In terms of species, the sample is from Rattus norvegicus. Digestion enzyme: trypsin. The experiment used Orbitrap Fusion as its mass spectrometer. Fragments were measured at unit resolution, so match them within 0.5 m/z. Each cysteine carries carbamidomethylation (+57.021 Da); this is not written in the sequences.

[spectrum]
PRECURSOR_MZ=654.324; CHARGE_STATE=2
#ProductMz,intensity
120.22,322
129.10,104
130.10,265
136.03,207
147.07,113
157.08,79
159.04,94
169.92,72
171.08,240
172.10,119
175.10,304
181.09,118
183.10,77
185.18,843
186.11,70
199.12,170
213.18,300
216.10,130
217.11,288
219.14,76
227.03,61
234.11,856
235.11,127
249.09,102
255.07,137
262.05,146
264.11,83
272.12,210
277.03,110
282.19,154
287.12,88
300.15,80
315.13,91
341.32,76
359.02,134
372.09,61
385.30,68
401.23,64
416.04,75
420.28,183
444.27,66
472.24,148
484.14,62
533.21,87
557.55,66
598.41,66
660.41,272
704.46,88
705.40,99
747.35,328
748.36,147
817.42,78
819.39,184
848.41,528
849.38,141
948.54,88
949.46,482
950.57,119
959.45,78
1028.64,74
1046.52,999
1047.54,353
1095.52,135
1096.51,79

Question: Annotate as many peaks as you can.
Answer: y1 (175.10), y2 (272.12), y3 (385.30), y4 (472.24), y6 (660.41), y7 (747.35), y8 (848.41), y9 (949.46), y10 (1046.52), b2 (262.05), b3 (359.02), b7 (705.40), y1-H2O (157.08), y2-NH3 (255.07), y10-H2O (1028.64), b8-NH3 (819.39), a2 (234.11), a5 (533.21), imm F (120.22), y7 isotope (748.36), y8 isotope (849.38), y9 isotope (950.57), y10 isotope (1047.54)

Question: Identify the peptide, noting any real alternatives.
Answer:
  NFPTTSGMSLPR [confident]

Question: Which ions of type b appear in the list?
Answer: b2, b3 and b7.

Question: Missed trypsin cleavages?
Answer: The peptide contains none.

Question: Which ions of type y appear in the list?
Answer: y1, y2, y3, y4, y6, y7, y8, y9 and y10.